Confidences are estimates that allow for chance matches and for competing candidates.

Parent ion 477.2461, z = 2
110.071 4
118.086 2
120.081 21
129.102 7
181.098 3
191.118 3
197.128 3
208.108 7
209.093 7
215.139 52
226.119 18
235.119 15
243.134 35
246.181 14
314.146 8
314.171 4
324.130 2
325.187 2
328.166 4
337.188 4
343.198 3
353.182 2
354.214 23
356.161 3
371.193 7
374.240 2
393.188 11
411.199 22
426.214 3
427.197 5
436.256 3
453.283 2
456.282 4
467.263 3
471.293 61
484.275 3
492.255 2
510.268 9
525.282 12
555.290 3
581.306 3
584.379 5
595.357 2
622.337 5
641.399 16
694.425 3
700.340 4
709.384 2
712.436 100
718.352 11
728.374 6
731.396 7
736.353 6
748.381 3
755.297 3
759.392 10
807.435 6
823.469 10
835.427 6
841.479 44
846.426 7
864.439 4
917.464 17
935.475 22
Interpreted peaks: 110.071 (imm. H), 120.081 (imm. F), 208.108 (b2-H2O), 209.093 (b2-NH3), 226.119 (b2), 314.146 (y3), 356.161 (b3-NH3), 393.188 (y4-H2O), 411.199 (y4), 426.214 (b4-H2O), 427.197 (b4-NH3), 492.255 (y5-H2O), 510.268 (y5), 525.282 (b5-H2O), 581.306 (y6), 622.337 (b6-H2O), 728.374 (y7), 759.392 (b7-H2O), 846.426 (b8-H2O), 864.439 (b8)
Possible sequences:
1. QPFAVPHSA, high
Chemical formula: C44H64N12O12
Theoretical neutral mass: 952.4767 Da
Precursor error: +1.0 ppm
Share of listed intensity explained: 24%
Precursor neutral mass: 952.478 Da
Order not fixed by the main ion series: Q1-P2, H7-S8
Apparently also in the isolation window: IEAGLPQKV (2+, m/z 477.79): 118.086 (y1), 243.134 (b2), 246.181 (y2), 314.171 (b3), 371.193 (b4), 374.240 (y3), 471.293 (y4), 484.275 (b5), 584.379 (y5), 641.399 (y6), 709.384 (b7), 712.436 (y7), 841.479 (y8)

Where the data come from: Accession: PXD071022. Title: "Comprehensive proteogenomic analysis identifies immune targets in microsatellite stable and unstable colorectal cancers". organism=Homo sapiens. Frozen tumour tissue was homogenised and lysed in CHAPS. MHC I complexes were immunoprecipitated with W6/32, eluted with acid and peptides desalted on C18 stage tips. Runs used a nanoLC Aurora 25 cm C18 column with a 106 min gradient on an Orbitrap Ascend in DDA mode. Sample conditions: material: primary tumor tissue (large intestine); clinical group: mucinous adenocarcinoma; extract: HLA class I peptides (W6/32 immunoprecipitation). No protease digestion was performed before the peptides were measured. Run on Orbitrap Ascend.